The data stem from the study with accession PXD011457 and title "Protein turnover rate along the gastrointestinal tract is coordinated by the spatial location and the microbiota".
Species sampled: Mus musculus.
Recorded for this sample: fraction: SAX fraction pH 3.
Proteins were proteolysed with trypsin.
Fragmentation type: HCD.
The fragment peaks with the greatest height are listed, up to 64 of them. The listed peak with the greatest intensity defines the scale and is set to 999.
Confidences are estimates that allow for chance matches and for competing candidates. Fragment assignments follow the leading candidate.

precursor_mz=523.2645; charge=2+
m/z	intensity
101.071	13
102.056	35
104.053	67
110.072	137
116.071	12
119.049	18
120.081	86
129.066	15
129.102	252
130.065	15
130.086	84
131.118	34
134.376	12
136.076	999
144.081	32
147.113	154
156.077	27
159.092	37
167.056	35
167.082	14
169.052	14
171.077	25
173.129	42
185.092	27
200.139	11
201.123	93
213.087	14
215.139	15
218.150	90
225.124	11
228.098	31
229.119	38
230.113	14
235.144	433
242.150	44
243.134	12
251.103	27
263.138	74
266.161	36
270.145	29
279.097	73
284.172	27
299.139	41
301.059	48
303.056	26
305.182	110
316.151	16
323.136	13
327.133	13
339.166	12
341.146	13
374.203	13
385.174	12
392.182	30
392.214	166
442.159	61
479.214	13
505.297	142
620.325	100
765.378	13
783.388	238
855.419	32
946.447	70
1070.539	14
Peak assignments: 129.102 is y1-H2O; 130.086 is y1-NH3; 136.076 is imm. Y; 147.113 is y1; 200.139 is y2-H2O; 201.123 is y2-NH3; 218.150 is y2; 229.119 is internal DI; 235.144 is a2; 251.103 is internal YD-CO; 263.138 is b2; 279.097 is internal YD; 299.139 is internal YY-CO; 305.182 is y3; 316.151 is internal DIS; 327.133 is internal YY; 374.203 is y4-H2O; 392.182 is internal YDI; 392.214 is y4; 442.159 is internal YYD; 479.214 is internal YDIS; 505.297 is y5; 620.325 is y6; 765.378 is y7-H2O; 783.388 is y7; 946.447 is y8
Candidate: VYYDISSAK (prob. 99%)
Modified residues: none
Theoretical neutral mass: 1044.5128 Da
Error: +1.6 ppm
Explained intensity: 75%
Order not shown by the fragments: none